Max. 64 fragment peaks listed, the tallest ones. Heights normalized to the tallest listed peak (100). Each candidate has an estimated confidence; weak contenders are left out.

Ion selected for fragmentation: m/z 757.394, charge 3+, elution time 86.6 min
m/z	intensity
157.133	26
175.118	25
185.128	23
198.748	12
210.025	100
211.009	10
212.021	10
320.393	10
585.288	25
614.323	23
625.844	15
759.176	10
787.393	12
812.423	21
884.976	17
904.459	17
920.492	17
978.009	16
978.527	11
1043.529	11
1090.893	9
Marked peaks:
- y1, 175.118
- y5, 585.288
- y7, 812.423
- y16++, 884.976
- y17++, 920.492
- y18++, 978.009
- y19++, 1043.529
- b2, 185.128
- a2, 157.133
Candidate sequences:
1) ALMDASSKQGVEKINIAMAHR (90%)
PTMs: none
Molecular formula: C95H164N30O30S2
Matched intensity: 43%
Bonds covered: 7 of 20
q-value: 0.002
Observed mass: 2269.160 Da
Order not shown by the fragments: A1-L2, S6-I14, N15-I16, A17-H20

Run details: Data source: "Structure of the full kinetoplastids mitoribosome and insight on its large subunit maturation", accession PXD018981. Species listed for the study: Leishmania tarentolae and Trypanosoma cruzi cruzi. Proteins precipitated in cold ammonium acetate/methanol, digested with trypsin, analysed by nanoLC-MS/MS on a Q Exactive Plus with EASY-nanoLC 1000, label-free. The protein sample was treated with trypsin for digestion.